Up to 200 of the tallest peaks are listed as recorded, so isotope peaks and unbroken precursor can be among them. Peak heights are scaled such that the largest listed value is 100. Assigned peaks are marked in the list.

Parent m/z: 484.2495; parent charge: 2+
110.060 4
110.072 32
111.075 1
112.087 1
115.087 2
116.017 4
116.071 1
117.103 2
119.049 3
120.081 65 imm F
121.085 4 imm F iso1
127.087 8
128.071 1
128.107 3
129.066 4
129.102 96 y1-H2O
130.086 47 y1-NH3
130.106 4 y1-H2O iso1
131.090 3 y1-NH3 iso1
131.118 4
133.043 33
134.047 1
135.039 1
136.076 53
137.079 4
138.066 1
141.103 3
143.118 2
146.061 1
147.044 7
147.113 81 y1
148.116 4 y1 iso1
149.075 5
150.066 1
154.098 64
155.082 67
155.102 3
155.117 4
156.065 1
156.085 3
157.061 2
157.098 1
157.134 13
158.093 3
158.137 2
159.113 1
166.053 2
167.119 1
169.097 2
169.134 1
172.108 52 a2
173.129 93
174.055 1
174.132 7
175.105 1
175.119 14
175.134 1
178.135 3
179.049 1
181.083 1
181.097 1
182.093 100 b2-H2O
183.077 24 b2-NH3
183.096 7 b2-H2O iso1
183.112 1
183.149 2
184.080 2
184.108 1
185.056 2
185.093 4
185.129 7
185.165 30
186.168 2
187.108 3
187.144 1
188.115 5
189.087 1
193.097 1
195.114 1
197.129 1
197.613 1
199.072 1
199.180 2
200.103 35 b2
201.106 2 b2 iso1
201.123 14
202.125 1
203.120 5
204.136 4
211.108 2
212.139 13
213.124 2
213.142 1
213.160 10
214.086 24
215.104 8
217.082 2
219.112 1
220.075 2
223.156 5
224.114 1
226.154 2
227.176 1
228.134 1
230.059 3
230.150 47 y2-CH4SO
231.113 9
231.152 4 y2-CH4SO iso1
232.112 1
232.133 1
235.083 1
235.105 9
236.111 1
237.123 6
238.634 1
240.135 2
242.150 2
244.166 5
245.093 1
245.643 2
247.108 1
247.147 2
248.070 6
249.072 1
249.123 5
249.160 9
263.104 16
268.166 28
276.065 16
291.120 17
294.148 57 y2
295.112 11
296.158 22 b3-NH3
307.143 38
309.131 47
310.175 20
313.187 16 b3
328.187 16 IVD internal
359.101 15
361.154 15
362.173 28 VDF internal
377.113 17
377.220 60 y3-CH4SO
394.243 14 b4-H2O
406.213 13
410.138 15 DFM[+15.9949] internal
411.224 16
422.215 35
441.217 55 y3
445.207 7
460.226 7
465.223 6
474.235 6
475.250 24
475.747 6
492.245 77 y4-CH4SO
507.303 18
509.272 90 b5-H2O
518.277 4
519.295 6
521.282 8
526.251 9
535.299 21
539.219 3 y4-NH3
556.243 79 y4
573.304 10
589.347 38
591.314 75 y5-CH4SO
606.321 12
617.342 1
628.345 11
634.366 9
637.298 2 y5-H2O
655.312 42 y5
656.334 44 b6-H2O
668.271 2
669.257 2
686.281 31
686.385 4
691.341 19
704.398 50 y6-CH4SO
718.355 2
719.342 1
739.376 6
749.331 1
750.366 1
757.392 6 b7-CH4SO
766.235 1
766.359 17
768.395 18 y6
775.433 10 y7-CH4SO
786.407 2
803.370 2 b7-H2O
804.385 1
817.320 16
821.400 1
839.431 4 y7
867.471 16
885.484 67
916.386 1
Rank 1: QAIVDFM[+15.9949]K (99%)
Share of listed intensity explained: 49% | Bonds covered: 7 of 7 | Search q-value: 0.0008

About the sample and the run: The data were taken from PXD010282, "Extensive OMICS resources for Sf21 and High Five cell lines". The study's record names Spodoptera frugiperda and Trichoplusia ni. Sample details: strain: Sf21; material: cells; extract: tryptic peptides, high pH reversed-phase prefractionated; method: MaxQuant Andromeda peak list, HCD FTMS. The proteins had been digested by trypsin. Charge deconvolution was applied to those fragments whose charge was readable.